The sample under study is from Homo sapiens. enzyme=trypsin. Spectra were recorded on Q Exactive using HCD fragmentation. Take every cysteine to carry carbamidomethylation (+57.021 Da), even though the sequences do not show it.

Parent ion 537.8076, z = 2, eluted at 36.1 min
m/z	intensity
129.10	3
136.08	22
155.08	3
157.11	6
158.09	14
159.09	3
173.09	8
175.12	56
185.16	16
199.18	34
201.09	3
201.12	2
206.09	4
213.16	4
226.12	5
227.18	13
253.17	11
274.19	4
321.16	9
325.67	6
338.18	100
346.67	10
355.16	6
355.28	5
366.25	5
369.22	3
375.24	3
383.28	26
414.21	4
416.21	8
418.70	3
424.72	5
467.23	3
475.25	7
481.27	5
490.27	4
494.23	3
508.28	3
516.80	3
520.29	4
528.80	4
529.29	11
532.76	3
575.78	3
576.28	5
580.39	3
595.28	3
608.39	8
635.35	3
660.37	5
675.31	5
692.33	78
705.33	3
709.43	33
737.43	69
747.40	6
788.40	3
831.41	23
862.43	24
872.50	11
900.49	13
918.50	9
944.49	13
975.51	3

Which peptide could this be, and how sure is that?
LLRPQEYR, 0.99

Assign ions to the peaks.
136.08 [Y immonium], 157.11 [y1-H2O], 158.09 [y1-NH3], 175.12 [y1], 199.18 [a2], 226.12 [PQ internal], 227.18 [b2], 321.16 [y2-NH3], 338.18 [y2], 346.67 [y5^2], 355.16 [PQE internal], 355.28 [a3], 366.25 [b3-NH3], 369.22 [b6^2], 383.28 [b3], 416.21 [y6-NH3^2], 424.72 [y6^2], 467.23 [y3], 481.27 [y7^2], 528.80 [p-H2O^2], 529.29 [p-NH3^2], 580.39 [a5], 595.28 [y4], 608.39 [b5], 675.31 [y5-NH3], 692.33 [y5], 709.43 [a6], 737.43 [b6], 831.41 [y6-NH3], 872.50 [a7], 900.49 [b7], 944.49 [y7-NH3]